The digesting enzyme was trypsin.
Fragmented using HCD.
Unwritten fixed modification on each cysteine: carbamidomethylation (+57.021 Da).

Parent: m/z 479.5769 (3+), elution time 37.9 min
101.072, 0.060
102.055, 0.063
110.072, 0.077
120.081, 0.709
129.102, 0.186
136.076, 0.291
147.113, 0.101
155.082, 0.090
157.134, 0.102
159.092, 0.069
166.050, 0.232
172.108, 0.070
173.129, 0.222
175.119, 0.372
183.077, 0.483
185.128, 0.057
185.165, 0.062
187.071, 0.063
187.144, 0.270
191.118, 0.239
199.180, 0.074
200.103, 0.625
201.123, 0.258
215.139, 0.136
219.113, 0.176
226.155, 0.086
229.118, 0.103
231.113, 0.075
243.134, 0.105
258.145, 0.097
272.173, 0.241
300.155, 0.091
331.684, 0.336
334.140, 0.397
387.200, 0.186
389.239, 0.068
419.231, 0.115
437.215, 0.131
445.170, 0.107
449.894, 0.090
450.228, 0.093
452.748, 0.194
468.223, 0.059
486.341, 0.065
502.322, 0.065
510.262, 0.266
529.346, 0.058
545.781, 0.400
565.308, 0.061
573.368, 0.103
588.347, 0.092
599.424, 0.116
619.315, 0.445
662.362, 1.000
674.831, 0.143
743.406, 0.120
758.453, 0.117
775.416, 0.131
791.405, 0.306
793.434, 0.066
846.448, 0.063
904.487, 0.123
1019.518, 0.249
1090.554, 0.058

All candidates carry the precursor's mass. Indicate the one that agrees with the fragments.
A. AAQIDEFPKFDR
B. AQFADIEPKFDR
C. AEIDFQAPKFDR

Answer: B

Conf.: 0.99
Peak identities: 101.072: imm(Q); 102.055: imm(E); 120.081: imm(F); 172.108: a2; 175.119: y1; 183.077: b2-NH3; 187.071: int. AD; 200.103: b2; 201.123: int. DI-CO; 215.139: int. IE-CO; 219.113: y3^2; 226.155: int. PK; 229.118: int. DI; 243.134: int. IE; 300.155: int. ADI; 331.684: y5^2; 334.140: int. FAD; 387.200: y6-H2O^2; 437.215: y3; 452.748: y7^2; 510.262: y8^2; 545.781: y9^2; 565.308: y4; 619.315: y10^2; 662.362: y5; 674.831: y11-NH3^2; 791.405: y6; 904.487: y7; 1019.518: y8; 1090.554: y9